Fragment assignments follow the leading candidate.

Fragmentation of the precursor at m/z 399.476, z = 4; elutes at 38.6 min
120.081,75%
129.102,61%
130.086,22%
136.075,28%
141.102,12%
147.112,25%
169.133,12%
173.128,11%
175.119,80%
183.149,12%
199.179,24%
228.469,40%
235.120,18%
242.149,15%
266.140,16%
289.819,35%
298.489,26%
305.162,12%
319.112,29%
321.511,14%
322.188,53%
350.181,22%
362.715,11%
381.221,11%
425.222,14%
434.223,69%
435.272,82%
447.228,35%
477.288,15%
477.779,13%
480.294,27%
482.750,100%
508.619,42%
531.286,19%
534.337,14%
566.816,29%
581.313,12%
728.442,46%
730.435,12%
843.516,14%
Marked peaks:
ion	m/z
y1	175.12
y2	322.19
y3	435.27
y4	534.34
y6	728.44
y13(3+)	508.62
b8(2+)	434.22
b8(3+)	289.82
b9(2+)	482.75
b10(2+)	531.29
y2-17	305.16
b8-18(2+)	425.22
a2	141.10
imm(F)	120.08
Rank 1: APVRGDRDPPVLFR
Conf.: confident
Formula: C71H115N23O19
Backbone bonds with an ion: 7 of 13
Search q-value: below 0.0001
Source protein: Zinc finger protein 688 (ZNF688, P0C7X2)
Location: 253-266
Taxon: Homo sapiens
Observed mass: 1593.875 Da
Order taken from the database: P2-D8

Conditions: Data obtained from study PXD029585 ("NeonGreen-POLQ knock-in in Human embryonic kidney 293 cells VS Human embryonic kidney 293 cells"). The material is from Homo sapiens. Experimental condition: strain: HEK-293T; material: nuclear extract; extract: mNeonGreen-Trap immunoprecipitation. Digestion protease: trypsin. Which instrument and fragmentation? Orbitrap Exploris 480 and HCD.